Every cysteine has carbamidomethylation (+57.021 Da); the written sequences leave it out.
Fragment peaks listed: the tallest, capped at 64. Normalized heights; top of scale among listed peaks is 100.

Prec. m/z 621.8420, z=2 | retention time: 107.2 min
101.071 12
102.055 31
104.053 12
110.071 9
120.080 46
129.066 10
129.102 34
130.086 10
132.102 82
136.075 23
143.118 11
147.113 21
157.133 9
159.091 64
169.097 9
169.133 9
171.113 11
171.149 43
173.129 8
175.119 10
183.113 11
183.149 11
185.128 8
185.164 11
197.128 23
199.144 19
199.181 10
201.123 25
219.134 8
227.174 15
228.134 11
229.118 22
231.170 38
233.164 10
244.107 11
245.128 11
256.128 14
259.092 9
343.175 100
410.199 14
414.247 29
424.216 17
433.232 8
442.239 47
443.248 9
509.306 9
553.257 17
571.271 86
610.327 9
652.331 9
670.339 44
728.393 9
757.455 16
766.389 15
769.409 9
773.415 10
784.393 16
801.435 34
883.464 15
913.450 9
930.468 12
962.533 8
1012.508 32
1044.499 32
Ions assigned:
| m/z | ion |
|---|---|
| 132.102 | y1 |
| 231.170 | y2 |
| 801.435 | y8 |
| 343.175 | b3 |
| 442.239 | b4 |
| 610.327 | b6 |
| 784.393 | b8 |
| 883.464 | b9 |
| 1012.508 | b10 |
| 766.389 | b8-H2O |
| 129.102 | a2 |
| 414.247 | a4 |
| 256.128 | internal-PAS |
| 571.271 | internal-PASSVE |
| 102.055 | immonium E |
| 159.091 | immonium W |
Candidates:
1) VGWVPASSVEVI (confident)
Modifications: none; Chemical formula: C58H91N13O17; Calculated mass: 1241.6656 Da; Matched intensity: 48%; Backbone bonds with an ion: 7 of 11; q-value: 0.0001; Neutral mass: 1241.669 Da; Order not fixed by the main ion series: V1-W3, P5-A6

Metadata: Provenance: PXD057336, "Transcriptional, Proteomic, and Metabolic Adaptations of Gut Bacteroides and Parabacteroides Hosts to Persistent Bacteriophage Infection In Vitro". Digestion was done with trypsin. The mass spectrometer used was Orbitrap Exploris 480, with HCD as the fragmentation method.